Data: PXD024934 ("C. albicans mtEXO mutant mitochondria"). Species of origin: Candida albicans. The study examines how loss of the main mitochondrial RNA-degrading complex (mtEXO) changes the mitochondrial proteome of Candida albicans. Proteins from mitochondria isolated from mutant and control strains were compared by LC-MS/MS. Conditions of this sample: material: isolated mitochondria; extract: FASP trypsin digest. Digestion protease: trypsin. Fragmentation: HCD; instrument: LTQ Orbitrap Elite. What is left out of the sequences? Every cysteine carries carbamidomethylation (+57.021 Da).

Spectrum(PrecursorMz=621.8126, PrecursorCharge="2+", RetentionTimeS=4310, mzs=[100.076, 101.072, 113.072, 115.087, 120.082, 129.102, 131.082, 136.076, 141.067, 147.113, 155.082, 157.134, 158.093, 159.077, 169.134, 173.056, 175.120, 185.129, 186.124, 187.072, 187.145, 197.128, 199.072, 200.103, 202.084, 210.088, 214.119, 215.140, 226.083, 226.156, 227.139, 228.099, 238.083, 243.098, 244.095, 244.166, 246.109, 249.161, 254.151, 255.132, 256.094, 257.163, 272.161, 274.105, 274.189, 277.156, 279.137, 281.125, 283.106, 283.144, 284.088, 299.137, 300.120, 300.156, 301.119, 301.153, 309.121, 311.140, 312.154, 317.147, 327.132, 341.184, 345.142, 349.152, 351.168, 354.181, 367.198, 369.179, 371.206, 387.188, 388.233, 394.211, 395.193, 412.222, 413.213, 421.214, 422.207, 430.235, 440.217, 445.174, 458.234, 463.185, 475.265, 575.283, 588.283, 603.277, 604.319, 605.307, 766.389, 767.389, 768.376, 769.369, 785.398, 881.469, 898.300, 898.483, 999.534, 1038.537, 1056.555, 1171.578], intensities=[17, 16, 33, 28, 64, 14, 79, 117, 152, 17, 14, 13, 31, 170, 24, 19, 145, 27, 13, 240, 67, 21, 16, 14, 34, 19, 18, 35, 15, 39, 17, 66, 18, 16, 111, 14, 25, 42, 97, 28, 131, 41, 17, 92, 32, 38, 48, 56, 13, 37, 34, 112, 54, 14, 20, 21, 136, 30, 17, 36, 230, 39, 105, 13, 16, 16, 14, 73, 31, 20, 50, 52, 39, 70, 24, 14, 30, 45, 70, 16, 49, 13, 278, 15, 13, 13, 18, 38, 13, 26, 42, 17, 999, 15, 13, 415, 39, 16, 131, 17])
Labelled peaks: y1 +R at 175.120, y2 +V at 274.189, y3 +N at 388.233, y4 +S at 475.265, y6 +YF at 785.398, y7 +L at 898.483, y8 +T at 999.534, y9 +G at 1056.555, y10 +D at 1171.578, b2 +AD at 187.072, b3 +G at 244.095, b4 +T at 345.142, y1-NH3 at 158.093, y2-NH3 at 257.163, y3-NH3 at 371.206, y4-NH3 at 458.234, y5-H2O at 604.319, y5-NH3 at 605.307, y6-H2O at 767.389, y6-NH3 at 768.376, y9-H2O at 1038.537, b3-H2O at 226.083, b4-H2O at 327.132, b5-H2O at 440.217, b6-H2O at 603.277, a2 at 159.077, a4 at 317.147, internal-DG at 173.056, internal-NV-CO at 186.124, internal-TL-CO at 187.145, internal-TL-H2O at 197.128, internal-SN at 202.084, internal-NV at 214.119, internal-TL at 215.140, internal-LY-CO at 249.161, internal-GTL-H2O at 254.151, internal-DGT-H2O at 256.094, internal-GTL at 272.161, internal-DGT at 274.105, internal-LY at 277.156, internal-YF-CO at 283.144, internal-SNV at 301.153, internal-YF at 311.140, internal-FSN at 349.152, internal-DGTL at 387.188, immonium F at 120.082, immonium Y at 136.076
Hits:
1) ADGTLYFSNVR | confident
Monoisotopic mass: 1241.6041 Da
Precursor error: +5.3 ppm
Intensity explained: 71%
Bond coverage: 9 of 10
Order not fixed by the main ion series: Y6-F7